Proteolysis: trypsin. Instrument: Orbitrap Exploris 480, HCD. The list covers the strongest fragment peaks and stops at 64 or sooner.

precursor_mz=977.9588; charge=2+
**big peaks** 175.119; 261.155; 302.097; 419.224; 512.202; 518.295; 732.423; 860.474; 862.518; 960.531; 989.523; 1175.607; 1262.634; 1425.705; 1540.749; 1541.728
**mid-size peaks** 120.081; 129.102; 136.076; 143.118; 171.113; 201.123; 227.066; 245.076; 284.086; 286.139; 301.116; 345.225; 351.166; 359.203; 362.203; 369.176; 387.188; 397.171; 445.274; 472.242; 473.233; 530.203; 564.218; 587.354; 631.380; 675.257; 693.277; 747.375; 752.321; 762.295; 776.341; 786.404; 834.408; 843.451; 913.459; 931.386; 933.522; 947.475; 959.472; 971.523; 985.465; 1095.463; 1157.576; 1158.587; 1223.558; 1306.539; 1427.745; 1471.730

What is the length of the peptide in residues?
18 residues in total.

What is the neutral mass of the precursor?
Evaluating 2 × (m/z − 1.00728) gives 1953.903 Da.

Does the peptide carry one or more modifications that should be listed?
Yes, list deamidation on N2.

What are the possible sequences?
EN(+0.98)GLDYSWEQTIVGTGGK
Posterior probability: 0.98
Other contenders: none

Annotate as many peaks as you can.
261.155 y3
362.203 y4
419.224 y5
518.295 y6
631.380 y7
732.423 y8
860.474 y9
989.523 y10
1175.607 y11
1262.634 y12
1425.705 y13
245.076 b2
302.097 b3
530.203 b5
693.277 b6
129.102 y1-18
843.451 y9-17
971.523 y10-18
1157.576 y11-18
1158.587 y11-17
227.066 b2-18
284.086 b3-18
397.171 b4-18
512.202 b5-18
675.257 b6-18
762.295 b7-18
1306.539 b11-18
143.118 int GL-28
171.113 int GL
286.139 int N(+0.98)GL
472.242 int EQTI
136.076 imm. Y